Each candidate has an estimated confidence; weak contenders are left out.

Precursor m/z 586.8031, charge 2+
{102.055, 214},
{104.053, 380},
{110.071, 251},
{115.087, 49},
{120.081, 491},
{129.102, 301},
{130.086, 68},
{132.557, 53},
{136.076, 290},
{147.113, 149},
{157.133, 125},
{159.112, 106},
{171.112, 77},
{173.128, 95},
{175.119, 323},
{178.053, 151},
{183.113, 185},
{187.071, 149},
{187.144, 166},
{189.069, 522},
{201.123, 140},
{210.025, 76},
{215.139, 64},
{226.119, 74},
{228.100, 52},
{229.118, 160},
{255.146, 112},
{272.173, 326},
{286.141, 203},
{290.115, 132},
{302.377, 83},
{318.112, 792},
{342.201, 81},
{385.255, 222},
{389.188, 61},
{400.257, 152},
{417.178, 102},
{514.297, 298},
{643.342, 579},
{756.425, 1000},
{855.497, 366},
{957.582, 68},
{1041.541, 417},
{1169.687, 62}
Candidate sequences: {"MGEVLEEIPR": "very high, 99%"}
PTMs: none; Elemental formula: C50H85N13O17S; Calculated mass: 1171.5907 Da; Error: +0.8 ppm; Explained intensity: 63%; Bonds covered: 8 of 9; Stretches of unproven order: M1-G2
Annotation:
756.425: y6
318.112: b3
643.342: y5
189.069: b2
104.053: immonium M
855.497: y7
272.173: y2
175.119: y1
514.297: y4
385.255: y3
102.055: immonium E
286.141: int(GEV)
229.118: int(EV)
187.071: int(GE)
201.123: int(EV-CO)
290.115: a3
255.146: y2-NH3
417.178: b4
342.201: int(EVL)
389.188: a4

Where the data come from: Protease: trypsin. Measured on Orbitrap Fusion. Processing: isotope clusters collapsed and converted to charge 1; other peaks left as measured.